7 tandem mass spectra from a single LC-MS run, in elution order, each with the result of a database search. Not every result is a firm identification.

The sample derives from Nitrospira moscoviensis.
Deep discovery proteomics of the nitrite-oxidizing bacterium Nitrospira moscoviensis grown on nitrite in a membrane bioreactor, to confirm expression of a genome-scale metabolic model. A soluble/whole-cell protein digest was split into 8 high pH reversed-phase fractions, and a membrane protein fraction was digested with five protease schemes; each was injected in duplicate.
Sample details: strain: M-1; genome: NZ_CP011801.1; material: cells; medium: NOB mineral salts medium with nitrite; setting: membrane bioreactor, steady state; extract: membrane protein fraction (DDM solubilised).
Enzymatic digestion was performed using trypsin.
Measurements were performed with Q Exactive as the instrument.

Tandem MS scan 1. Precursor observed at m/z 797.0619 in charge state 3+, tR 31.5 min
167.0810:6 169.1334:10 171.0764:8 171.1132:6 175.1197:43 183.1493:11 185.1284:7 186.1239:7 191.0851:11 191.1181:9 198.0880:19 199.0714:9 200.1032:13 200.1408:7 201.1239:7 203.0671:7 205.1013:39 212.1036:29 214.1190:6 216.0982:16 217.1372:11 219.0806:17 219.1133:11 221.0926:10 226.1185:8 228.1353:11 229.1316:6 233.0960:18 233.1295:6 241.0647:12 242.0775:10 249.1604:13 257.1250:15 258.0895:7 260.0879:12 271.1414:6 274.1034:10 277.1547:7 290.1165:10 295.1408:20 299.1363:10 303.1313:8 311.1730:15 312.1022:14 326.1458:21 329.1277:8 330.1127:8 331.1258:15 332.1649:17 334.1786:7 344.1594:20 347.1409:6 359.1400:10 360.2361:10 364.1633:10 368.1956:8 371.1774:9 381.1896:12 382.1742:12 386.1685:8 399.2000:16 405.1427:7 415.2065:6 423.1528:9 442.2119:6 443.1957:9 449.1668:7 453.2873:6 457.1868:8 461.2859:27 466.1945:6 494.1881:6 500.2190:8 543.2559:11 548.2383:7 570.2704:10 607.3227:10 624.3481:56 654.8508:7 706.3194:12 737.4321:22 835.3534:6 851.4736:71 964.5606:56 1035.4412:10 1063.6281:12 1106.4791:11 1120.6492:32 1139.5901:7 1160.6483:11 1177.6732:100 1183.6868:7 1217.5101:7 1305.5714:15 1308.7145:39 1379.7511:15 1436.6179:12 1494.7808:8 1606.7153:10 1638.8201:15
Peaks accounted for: 175.1197 y(1) +R, 360.2361 y(2) +K(+57.02), 461.2859 y(3) +T, 624.3481 y(4) +Y, 737.4321 y(5) +I, 851.4736 y(6) +N, 964.5606 y(7) +I, 1063.6281 y(8) +V, 1120.6492 y(9) +G, 1177.6732 y(10) +G, 1308.7145 y(11) +M, 1379.7511 y(12) +A, 1494.7808 y(13) +D, 1638.8201 y(15) +GS, 257.1250 b(3) +GAQ, 344.1594 b(4) +S, 607.3227 y(4)-NH3, 1160.6483 y(10)-NH3, 326.1458 b(4)-H2O, 457.1868 b(5)-H2O, 570.2704 b(6)-H2O, 229.1316 a(3), 191.0851 SM-CO internal, 198.0880 QS-H2O internal, 200.1032 AQ internal, 200.1408 IN-CO internal, 203.0671 SD internal, 214.1190 GGV internal, 216.0982 QS internal, 219.0806 SM internal, 221.0926 YG internal, 228.1353 IN internal, 242.0775 GSD-H2O internal, 249.1604 LY-CO internal, 260.0879 GSD internal, 274.1034 SDA internal, 277.1547 LY internal, 329.1277 QSM-H2O internal, 331.1258 GSDA internal, 332.1649 SML internal, 334.1786 LYG internal, 347.1409 QSM internal, 405.1427 SDAM internal, 423.1528 YGSD internal
Sequence: GAQSMLYGSDAMGGVINIYTK(+57.02)R
Confidence: 90%
Elemental formula: C102H165N29O33S2
Mass error: +3.0 ppm
Source protein: Putative Vitamin B12 transporter BtuB (NITMOv2_1830, A0A0K2GBC1)
Residues whose order the peaks leave open: G1-Q3, M5-Y7, G8-S9

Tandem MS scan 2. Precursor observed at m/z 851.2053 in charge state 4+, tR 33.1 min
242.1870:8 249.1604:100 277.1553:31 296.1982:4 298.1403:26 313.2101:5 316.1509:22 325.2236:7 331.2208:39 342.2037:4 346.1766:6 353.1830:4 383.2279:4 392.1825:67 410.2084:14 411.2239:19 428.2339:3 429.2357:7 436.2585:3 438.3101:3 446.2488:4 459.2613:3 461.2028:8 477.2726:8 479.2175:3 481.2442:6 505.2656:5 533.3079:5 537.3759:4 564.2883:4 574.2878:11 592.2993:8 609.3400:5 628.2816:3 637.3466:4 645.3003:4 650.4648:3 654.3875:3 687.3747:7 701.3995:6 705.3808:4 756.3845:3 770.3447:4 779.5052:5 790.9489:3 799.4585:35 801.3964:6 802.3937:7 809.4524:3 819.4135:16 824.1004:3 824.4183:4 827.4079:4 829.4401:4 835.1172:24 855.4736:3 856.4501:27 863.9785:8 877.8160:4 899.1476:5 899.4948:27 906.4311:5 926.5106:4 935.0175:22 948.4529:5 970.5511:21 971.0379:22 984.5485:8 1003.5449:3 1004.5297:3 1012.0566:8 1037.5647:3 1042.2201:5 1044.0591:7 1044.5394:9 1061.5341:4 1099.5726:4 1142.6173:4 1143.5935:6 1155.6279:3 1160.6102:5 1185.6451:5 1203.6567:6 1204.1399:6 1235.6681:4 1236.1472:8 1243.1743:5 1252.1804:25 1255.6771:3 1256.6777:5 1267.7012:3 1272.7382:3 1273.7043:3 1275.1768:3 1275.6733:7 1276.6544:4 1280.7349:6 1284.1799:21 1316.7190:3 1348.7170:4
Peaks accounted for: 331.2208 y(2) +RR, 446.2488 y(3) +D, 819.4135 y(6) +PFE, 410.2084 y(6)²⁺, 948.4529 y(7) +E, 1061.5341 y(8) +I, 1160.6102 y(9) +V, 1273.7043 y(10) +I, 637.3466 y(10)²⁺, 701.3995 y(11)²⁺ +K, 799.4585 y(13)²⁺ +PV, 533.3079 y(13)³⁺, 863.9785 y(14)²⁺ +E, 899.4948 y(15)²⁺ +A, 935.0175 y(16)²⁺ +A, 1044.0591 y(18)²⁺ +M(+15.99)A, 1143.5935 y(20)²⁺ +AQ, 824.1004 y(22)³⁺ +PS, 1284.1799 y(23)²⁺ +P, 856.4501 y(23)³⁺, 899.1476 y(24)³⁺ +K, 1003.5449 y(27)³⁺ +LSI, 277.1553 b(2) +YL, 392.1825 b(3) +D, 505.2656 b(4) +L, 592.2993 b(5) +S, 705.3808 b(6) +I, 1185.6451 b(11), 313.2101 y(2)-H2O, 428.2339 y(3)-H2O, 801.3964 y(6)-H2O, 802.3937 y(6)-NH3, 1255.6771 y(10)-H2O, 1256.6777 y(10)-NH3, 790.9489 y(13)-NH3²⁺, 855.4736 y(14)-NH3²⁺, 926.5106 y(16)-NH3²⁺, 1012.0566 y(18)-CH4SO²⁺, 1099.5726 y(19)-NH3²⁺, 1275.1768 y(23)-H2O²⁺, 1275.6733 y(23)-NH3²⁺, 574.2878 b(5)-H2O, 687.3747 b(6)-H2O, 249.1604 a(2), 477.2726 a(4), 242.1870 IK internal, 298.1403 AEP internal, 316.1509 DLS internal, 325.2236 PVK internal, 342.2037 LDL internal, 353.1830 PPSA internal, 429.2357 LDLS internal, 438.3101 PVKI internal, 481.2442 PPSAQ internal, 537.3759 PVKIV internal, 628.2816 PPSAQM(+15.99) internal, 645.3003 PFEDR internal, 650.4648 PVKIVI internal
Sequence: YLDLSIKPPSAQM(+15.99)AAAEPVKIVIEPFEDRR isolated at M+2
Confidence: 90%
Alternative assignments: YLDLSIKPPSAQ(+0.98)M(+15.99)AAAEPVKIVIEPFEDRR isolated at M+1 (5%)
Elemental formula: C153H247N39O46S
Source protein: Lipoprotein (NITMOv2_0584, A0A0K2G7W4)
Residues whose order the peaks leave open: Y1-L2, P9-S10, M13-A14, P18-V19, P25-E27

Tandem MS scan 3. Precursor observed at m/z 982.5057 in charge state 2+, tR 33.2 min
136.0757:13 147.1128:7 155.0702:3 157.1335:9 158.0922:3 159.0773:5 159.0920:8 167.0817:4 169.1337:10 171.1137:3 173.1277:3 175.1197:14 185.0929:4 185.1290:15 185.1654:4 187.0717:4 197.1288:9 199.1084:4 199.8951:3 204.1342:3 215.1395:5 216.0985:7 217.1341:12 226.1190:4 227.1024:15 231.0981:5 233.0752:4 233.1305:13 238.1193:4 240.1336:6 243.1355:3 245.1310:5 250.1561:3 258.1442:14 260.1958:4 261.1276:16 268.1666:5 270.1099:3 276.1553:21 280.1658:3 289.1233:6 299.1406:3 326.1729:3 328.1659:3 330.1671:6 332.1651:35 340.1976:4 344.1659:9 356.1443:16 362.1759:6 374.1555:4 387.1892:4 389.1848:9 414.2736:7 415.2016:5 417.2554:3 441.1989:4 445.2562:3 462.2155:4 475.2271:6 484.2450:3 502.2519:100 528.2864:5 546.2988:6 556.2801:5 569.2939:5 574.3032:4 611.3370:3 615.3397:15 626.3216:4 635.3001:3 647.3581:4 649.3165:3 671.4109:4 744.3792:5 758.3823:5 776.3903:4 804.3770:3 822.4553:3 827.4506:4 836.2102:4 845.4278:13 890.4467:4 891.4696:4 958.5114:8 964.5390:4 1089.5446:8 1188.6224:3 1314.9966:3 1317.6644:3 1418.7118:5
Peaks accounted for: 147.1128 y(1) +K, 276.1553 y(2) +E, 502.2519 y(4) +PE, 615.3397 y(5) +I, 744.3792 y(6) +E, 845.4278 y(7) +T, 958.5114 y(8) +I, 1089.5446 y(9) +M, 1188.6224 y(10) +V, 1317.6644 y(11) +E, 1418.7118 y(12) +T, 890.4467 y(15)²⁺ +M(+15.99)LT, 185.1290 b(2) +AL, 332.1651 b(3) +M(+15.99), 546.2988 b(5) +LT, 776.3903 b(7) +TE, 258.1442 y(2)-H2O, 387.1892 y(3)-H2O, 484.2450 y(4)-H2O, 268.1666 b(3)-CH4SO, 528.2864 b(5)-H2O, 758.3823 b(7)-H2O, 157.1335 a(2), 197.1288 LT-H2O internal, 199.1084 PE-CO internal, 215.1395 LT internal, 227.1024 PE internal, 231.0981 TE internal, 233.1305 LM(+15.99)-CO internal, 243.1355 EI internal, 245.1310 MI internal, 261.1276 LM(+15.99) internal, 330.1671 TEV internal, 344.1659 M(+15.99)LT-H2O internal, 356.1443 PEE internal, 362.1759 M(+15.99)LT internal, 475.2271 MITE internal
Sequence: ALM(+15.99)LTTEVMITEIPEEK
Confidence: 99%
Elemental formula: C85H146N18O30S2
Mass error: +3.8 ppm
Source protein: Chaperonin GroEL (groEL, A0A0K2G9S5)
Residues whose order the peaks leave open: A1-L2, L4-T5, P14-E15

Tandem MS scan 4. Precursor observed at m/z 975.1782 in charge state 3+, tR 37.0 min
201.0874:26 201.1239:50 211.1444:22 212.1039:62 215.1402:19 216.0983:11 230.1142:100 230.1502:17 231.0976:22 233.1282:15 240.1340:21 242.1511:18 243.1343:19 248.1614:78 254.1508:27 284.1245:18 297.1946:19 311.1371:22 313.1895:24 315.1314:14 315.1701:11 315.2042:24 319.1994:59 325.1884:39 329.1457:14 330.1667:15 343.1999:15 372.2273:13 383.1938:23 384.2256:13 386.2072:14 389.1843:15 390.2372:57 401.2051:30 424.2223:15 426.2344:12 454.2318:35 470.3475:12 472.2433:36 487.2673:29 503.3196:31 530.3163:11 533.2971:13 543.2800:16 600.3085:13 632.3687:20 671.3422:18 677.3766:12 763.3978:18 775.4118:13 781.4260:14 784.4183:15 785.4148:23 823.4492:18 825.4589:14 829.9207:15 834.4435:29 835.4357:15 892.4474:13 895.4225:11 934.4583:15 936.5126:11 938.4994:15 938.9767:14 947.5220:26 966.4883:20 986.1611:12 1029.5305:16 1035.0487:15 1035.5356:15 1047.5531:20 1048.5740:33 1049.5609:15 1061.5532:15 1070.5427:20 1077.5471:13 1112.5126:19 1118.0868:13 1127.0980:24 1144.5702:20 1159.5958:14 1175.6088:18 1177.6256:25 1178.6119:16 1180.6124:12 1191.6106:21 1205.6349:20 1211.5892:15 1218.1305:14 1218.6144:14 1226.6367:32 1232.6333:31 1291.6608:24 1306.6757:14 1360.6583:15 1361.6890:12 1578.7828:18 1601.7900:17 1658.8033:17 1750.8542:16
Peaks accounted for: nothing assigned
Sequence: unidentified

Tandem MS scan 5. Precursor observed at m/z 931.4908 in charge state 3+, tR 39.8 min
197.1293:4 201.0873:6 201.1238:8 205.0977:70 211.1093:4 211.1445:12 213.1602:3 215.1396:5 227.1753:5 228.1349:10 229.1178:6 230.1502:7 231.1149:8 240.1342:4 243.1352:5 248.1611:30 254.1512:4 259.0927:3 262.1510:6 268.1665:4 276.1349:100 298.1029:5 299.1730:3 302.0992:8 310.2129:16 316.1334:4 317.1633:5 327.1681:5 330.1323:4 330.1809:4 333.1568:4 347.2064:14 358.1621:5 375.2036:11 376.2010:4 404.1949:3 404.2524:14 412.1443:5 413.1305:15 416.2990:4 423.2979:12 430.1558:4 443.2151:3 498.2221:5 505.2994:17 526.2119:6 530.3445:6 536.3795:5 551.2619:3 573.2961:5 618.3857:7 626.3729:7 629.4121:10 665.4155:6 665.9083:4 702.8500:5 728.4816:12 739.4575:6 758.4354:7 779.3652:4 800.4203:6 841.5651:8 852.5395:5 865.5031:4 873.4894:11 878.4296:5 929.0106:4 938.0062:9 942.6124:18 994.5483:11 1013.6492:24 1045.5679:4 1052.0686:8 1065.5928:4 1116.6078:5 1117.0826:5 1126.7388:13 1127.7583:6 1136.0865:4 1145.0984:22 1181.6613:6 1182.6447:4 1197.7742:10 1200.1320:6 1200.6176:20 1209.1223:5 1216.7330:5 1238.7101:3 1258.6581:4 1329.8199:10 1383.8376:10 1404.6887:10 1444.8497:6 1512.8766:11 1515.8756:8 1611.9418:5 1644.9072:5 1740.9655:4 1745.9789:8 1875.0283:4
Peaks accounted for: 248.1611 y(2) +TK, 404.2524 y(4) +GV, 505.2994 y(5) +T, 618.3857 y(6) +L, 1216.7330 y(11), 1329.8199 y(12) +L, 665.4155 y(12)²⁺, 1444.8497 y(13) +D, 1515.8756 y(14) +A, 758.4354 y(14)²⁺, 1644.9072 y(15) +E, 1745.9789 y(16) +T, 873.4894 y(16)²⁺, 1875.0283 y(17) +E, 938.0062 y(17)²⁺, 994.5483 y(18)²⁺ +L, 1052.0686 y(19)²⁺ +D, 1145.0984 y(21)²⁺ +GE, 1209.1223 y(22)²⁺ +Q, 1258.6581 y(23)²⁺ +V, 205.0977 b(2) +GF, 276.1349 b(3) +A, 375.2036 b(4) +V, 230.1502 y(2)-H2O, 929.0106 y(17)-H2O²⁺, 1136.0865 y(21)-H2O²⁺, 1200.1320 y(22)-H2O²⁺, 1200.6176 y(22)-NH3²⁺, 347.2064 a(4), 197.1293 LT-H2O internal, 201.0873 EA internal, 201.1238 VT internal, 213.1602 VL internal, 215.1396 LT internal, 228.1349 VQ internal, 229.1178 DL internal, 243.1352 LE internal, 299.1730 AVQ internal, 302.0992 GED internal, 358.1621 EDL internal, 430.1558 QGED internal
Sequence: GFAVQGEDLETEADLTLREVLTGVTK isolated at M+1
Confidence: 99%
Elemental formula: C121H199N31O44
Source protein: Chaperone protein DnaJ (dnaJ, A0A0K2GHP4)
Residues whose order the peaks leave open: G1-F2, G6-E7, T16-V20, G23-V24, T25-K26

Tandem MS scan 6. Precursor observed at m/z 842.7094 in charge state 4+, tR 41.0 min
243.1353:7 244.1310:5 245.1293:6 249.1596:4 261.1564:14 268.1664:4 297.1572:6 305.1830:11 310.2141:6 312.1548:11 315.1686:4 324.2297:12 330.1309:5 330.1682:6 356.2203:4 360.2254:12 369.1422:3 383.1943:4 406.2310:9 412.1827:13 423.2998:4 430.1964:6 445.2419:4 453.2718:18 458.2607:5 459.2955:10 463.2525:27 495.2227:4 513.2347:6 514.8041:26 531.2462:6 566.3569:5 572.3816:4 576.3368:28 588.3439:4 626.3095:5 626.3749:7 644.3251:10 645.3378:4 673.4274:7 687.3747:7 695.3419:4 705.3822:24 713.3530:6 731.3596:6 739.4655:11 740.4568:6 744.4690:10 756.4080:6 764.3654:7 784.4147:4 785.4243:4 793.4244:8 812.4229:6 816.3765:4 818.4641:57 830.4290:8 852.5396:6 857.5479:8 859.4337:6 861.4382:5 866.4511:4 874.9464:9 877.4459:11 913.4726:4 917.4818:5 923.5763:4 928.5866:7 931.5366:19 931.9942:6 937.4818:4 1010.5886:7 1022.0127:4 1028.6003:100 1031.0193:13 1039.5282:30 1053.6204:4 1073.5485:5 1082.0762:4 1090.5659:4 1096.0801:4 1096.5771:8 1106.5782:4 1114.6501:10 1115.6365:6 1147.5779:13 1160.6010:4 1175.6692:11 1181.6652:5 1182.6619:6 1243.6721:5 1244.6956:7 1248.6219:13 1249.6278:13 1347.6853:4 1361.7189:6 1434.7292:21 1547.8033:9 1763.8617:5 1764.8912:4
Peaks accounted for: 305.1830 y(3) +SAK, 406.2310 y(4) +T, 463.2525 y(5) +G, 576.3368 y(6) +I, 705.3822 y(7) +E, 818.4641 y(8) +L, 1028.6003 y(10) +PI, 514.8041 y(10)²⁺, 1175.6692 y(11) +F, 588.3439 y(11)²⁺, 315.1686 b(3) +EGK, 430.1964 b(4) +D, 531.2462 b(5) +T, 644.3251 b(6) +I, 731.3596 b(7) +S, 830.4290 b(8) +V, 793.4244 b(15)²⁺, 874.9464 b(16)²⁺ +Y, 1039.5282 b(19)²⁺ +LTD, 1096.0801 b(20)²⁺ +L, 812.4229 b(22)³⁺ +FP, 445.2419 y(5)-H2O, 687.3747 y(7)-H2O, 1010.5886 y(10)-H2O, 297.1572 b(3)-H2O, 412.1827 b(4)-H2O, 513.2347 b(5)-H2O, 626.3095 b(6)-H2O, 713.3530 b(7)-H2O, 913.4726 b(9)-H2O, 784.4147 b(15)-H2O²⁺, 1031.0193 b(19)-NH3²⁺, 1160.6010 b(21)-H2O²⁺, 243.1353 LE internal, 244.1310 KD internal, 245.1293 FP internal, 312.1548 DTI-H2O internal, 324.2297 PIL internal, 330.1682 DTI internal, 356.2203 ILE internal, 453.2718 PILE internal, 458.2607 KDTI internal, 566.3569 PILEI internal, 1096.5771 b(20)²⁺ M+1
Sequence: EGKDTISVTGNVLRDYLTDLFPILEIGTSAK isolated at M+2
Confidence: 99%
Elemental formula: C150H245N37O50
Source protein: Isocitrate dehydrogenase [NADP] (idh, A0A0K2G8E9)
Residues whose order the peaks leave open: E1-K3, T9-D15, L17-D19, S29-K31

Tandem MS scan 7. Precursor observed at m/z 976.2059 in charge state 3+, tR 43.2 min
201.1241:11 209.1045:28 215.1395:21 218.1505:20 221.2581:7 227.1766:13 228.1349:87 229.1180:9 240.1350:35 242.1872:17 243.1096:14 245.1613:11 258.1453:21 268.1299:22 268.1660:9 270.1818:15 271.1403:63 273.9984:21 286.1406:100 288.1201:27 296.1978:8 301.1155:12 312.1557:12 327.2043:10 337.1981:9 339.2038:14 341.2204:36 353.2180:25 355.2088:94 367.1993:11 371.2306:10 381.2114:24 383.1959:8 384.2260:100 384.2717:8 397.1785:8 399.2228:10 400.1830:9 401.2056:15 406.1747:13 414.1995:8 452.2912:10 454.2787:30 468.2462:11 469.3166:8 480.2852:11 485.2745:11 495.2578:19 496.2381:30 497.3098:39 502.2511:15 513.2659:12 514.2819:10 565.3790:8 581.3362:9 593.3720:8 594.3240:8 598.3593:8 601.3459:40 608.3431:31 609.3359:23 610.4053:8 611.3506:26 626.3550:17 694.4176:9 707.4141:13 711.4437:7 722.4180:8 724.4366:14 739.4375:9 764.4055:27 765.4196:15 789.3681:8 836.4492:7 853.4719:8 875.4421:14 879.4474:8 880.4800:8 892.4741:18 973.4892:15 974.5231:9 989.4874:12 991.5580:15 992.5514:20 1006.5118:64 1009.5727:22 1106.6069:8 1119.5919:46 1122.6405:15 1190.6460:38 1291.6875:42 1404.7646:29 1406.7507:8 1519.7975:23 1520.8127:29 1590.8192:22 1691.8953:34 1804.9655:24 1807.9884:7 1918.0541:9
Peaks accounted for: nothing assigned
Sequence: not identified